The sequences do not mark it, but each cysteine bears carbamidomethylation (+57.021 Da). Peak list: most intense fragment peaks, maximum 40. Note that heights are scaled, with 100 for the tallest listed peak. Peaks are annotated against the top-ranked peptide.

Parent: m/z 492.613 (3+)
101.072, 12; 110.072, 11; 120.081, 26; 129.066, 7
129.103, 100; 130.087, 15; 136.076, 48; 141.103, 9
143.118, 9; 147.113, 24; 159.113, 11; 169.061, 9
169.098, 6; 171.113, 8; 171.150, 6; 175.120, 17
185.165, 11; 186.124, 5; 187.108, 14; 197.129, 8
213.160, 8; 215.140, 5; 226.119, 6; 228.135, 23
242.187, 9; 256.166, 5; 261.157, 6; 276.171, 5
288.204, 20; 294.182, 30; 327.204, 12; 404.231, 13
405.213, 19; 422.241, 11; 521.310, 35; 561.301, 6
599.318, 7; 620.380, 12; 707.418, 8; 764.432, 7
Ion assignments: 101.072 -> Q immonium, 120.081 -> F immonium, 129.103 -> y1-H2O, 130.087 -> y1-NH3, 147.113 -> y1, 228.135 -> VAG internal, 242.187 -> b2, 261.157 -> y4(2+), 276.171 -> y2-H2O, 294.182 -> y2, 327.204 -> VVQ internal, 404.231 -> y3-H2O, 405.213 -> y3-NH3, 422.241 -> y3, 521.310 -> y4, 620.380 -> y5, 707.418 -> y6, 764.432 -> y7
Likeliest peptide: LKVAGQDGSVVQFK (prob. 99%)
Elemental formula: C66H110N18O20 | Matched intensity: 61% | Cleavages seen: 8 of 13 | Precursor neutral mass: 1474.817 Da | Residues the ladder does not order: L1-K2, V3-D7

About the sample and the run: The sample material stems from Homo sapiens. The sample: material: peripheral blood mononuclear cells; treatment: untreated control; extract: nuclear proteins; method: Q Exactive LC-MS/MS. These are HCD spectra.